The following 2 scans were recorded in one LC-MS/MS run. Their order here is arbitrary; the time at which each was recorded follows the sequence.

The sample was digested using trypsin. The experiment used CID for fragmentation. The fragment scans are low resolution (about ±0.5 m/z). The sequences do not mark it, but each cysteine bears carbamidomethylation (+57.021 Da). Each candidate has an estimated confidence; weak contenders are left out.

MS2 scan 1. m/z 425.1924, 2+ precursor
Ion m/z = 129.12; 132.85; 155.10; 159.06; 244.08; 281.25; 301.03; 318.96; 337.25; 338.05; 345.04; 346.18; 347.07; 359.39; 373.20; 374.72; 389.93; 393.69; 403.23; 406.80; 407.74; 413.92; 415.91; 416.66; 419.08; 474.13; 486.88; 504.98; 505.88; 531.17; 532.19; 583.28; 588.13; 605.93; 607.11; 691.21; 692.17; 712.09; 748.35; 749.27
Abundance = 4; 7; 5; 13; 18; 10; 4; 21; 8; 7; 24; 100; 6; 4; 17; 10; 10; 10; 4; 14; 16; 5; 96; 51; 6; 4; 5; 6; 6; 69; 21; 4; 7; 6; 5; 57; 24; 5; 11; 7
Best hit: TGCGETPK, probability 99%
Identified fragments:
y2	244.08
y3	345.04
y4	474.13
y5	531.17
y6	691.21
y6^2+	346.18
y7	748.35
y7^2+	374.72
b2	159.06
b3	318.96
b5	504.98
y1-H2O	129.12
y6-H2O^2+	337.25
b3-H2O	301.03
b6-H2O	588.13
parent-H2O^2+	415.91
y5 iso1	532.19
y6 iso1	692.17
y7 iso1	749.27
Eluted at 11.3 min

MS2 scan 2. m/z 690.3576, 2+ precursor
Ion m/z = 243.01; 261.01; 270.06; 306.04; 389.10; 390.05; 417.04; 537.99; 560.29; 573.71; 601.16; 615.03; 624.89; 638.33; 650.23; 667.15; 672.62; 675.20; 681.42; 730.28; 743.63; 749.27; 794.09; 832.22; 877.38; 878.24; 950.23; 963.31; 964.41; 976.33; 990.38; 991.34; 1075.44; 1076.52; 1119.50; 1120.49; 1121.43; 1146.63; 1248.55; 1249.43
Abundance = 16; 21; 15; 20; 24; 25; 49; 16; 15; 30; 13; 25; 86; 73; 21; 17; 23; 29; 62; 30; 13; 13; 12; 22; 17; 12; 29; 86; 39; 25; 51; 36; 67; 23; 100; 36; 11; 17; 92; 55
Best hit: VGLFPTDFLEEI, probability 99%
Identified fragments:
y2	261.01
y3	390.05
y5	650.23
y8	963.31
b3	270.06
b4	417.04
b7	730.28
b8	877.38
b9	990.38
b10	1119.50
b11	1248.55
y2-H2O	243.01
a4	389.10
parent-H2O^2+	681.42
b8 iso1	878.24
y8 iso1	964.41
b9 iso1	991.34
b10 iso1	1120.49
b11 iso1	1249.43
Eluted at 107.0 min